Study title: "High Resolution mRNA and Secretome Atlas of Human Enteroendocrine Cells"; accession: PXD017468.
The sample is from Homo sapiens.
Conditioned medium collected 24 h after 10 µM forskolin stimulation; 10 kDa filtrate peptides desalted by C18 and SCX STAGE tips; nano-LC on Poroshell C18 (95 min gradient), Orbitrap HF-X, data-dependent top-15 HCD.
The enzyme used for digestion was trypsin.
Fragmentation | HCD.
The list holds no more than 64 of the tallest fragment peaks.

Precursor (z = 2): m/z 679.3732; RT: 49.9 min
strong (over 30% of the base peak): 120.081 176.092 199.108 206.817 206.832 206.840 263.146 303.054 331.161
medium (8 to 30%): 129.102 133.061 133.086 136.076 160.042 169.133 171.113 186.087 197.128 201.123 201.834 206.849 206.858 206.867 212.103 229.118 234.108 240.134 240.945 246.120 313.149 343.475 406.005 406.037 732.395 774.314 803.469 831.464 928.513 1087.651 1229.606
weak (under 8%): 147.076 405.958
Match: VEKFDLVPVPTN, 99%
Mass error: +2.2 ppm; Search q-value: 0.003; Taxon: Homo sapiens; Precursor neutral mass: 1356.732 Da; Specificity: one end was not made by the enzyme; Stretches of unproven order: V1-E2, K3-L6
Annotation:
immonium F	120.081
y1	133.061
a2	201.123
b2	229.118
y2	234.108
y3-H2O	313.149
y3	331.161
b6	732.395
a7	803.469
b7	831.464
b8	928.513